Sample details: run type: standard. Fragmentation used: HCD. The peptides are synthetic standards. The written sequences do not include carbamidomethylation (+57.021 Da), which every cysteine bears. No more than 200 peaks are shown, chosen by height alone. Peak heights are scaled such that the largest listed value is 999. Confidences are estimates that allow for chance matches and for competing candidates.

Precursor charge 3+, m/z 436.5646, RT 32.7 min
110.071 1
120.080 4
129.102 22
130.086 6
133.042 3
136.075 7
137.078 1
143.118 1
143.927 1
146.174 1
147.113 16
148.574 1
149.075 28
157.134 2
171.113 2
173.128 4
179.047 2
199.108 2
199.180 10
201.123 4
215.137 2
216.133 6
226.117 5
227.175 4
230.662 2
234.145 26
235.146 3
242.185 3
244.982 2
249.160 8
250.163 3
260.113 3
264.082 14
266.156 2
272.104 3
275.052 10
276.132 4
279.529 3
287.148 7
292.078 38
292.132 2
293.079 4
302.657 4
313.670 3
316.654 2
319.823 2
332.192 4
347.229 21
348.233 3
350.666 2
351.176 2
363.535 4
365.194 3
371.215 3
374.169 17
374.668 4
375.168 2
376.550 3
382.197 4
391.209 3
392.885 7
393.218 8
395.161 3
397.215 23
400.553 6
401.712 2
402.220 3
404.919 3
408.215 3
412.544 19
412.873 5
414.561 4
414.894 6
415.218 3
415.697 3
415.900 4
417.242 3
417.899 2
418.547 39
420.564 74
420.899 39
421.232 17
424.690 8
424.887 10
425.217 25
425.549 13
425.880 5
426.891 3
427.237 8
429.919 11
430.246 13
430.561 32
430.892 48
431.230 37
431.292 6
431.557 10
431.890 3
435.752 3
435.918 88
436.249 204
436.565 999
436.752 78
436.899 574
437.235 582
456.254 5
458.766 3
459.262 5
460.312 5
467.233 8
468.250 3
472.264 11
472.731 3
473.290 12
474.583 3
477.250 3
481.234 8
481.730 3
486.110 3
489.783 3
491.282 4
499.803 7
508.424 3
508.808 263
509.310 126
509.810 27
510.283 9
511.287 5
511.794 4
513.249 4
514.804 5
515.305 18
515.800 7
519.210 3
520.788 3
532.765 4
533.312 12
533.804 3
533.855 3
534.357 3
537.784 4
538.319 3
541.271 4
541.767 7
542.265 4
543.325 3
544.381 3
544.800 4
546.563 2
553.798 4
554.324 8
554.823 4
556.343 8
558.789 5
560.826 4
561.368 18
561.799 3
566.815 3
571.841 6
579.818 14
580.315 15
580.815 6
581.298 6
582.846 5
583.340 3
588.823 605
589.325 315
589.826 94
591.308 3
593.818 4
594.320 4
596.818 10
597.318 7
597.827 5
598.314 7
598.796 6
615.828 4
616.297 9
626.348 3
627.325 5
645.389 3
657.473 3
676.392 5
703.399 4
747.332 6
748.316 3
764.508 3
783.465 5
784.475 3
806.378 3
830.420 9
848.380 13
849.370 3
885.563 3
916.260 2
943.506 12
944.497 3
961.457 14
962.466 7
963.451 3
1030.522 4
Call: MCARLDTIISK
Estimated confidence: 0.99
Mods: only the fixed ones
Bonds covered: 10 of 10
Peak labels:
* 147.113 = y_1
* 234.145 = y_2
* 347.229 = y_3
* 460.312 = y_4
* 230.662 = y_4^2
* 561.368 = y_5
* 676.392 = y_6
* 473.290 = y_8^2
* 508.808 = y_9^2
* 588.823 = y_10^2
* 392.885 = y_10^3
* 292.078 = b_2
* 519.210 = b_4
* 260.113 = b_4^2
* 316.654 = b_5^2
* 747.332 = b_6
* 374.169 = b_6^2
* 848.380 = b_7
* 424.690 = b_7^2
* 961.457 = b_8
* 481.234 = b_8^2
* 537.784 = b_9^2
* 581.298 = b_10^2
* 129.102 = y_1-H2O
* 130.086 = y_1-NH3
* 216.133 = y_2-H2O
* 499.803 = y_9-H2O^2
* 579.818 = y_10-H2O^2
* 580.315 = y_10-NH3^2
* 264.082 = a_2
* 430.561 = prec-H2O^3
* 430.892 = prec-NH3^3
* 436.565 = prec^3
* 173.128 = internal IS-CO
* 199.180 = internal II-CO
* 201.123 = internal IS
* 227.175 = internal II
* 456.254 = internal ARLD
* 133.042 = C(cam) immonium
* 235.146 = y_2 isotope
* 293.079 = b_2 isotope
* 348.233 = y_3 isotope
* 374.668 = b_6^2 isotope
* 375.168 = b_6^2 2nd isotope
* 393.218 = y_10^3 isotope
* 431.230 = prec-NH3^3 isotope
* 436.899 = prec^3 isotope
* 437.235 = prec^3 2nd isotope
* 509.310 = y_9^2 isotope
* 509.810 = y_9^2 2nd isotope
* 580.815 = y_10-NH3^2 isotope
* 589.325 = y_10^2 isotope
* 589.826 = y_10^2 2nd isotope
* 962.466 = b_8 isotope